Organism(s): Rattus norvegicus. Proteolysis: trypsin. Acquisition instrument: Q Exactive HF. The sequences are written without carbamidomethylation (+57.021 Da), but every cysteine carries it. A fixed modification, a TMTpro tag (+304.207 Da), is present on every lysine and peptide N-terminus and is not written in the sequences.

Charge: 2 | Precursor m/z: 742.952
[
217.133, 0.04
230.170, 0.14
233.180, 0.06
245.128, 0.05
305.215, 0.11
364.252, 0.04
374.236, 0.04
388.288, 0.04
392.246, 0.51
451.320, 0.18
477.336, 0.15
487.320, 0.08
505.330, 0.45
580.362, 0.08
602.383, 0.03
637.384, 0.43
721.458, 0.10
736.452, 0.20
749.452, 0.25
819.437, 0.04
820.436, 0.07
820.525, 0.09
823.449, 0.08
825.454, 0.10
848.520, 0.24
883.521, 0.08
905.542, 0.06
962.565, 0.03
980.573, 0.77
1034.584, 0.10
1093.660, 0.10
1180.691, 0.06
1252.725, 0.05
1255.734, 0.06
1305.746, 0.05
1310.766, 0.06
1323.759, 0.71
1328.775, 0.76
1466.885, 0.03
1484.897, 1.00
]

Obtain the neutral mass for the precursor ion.
1483.889 Da, obtained as 2 × (m/z − 1.00728).

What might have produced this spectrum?
SLPFVGEK - 99%

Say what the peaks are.
1484.897  parent
980.573  y6
392.246  b1
505.330  b2
637.384  y3
749.452  b4
848.520  b5
736.452  y4
451.320  y1
477.336  a2
305.215  cleaved tag
1034.584  b7
1093.660  y7
721.458  a4
820.525  a5
883.521  y5
487.320  b2-H2O
580.362  y2
905.542  b6
245.128  int(PF)
364.252  a1
217.133  int(PF-CO)
962.565  y6-H2O
602.383  b3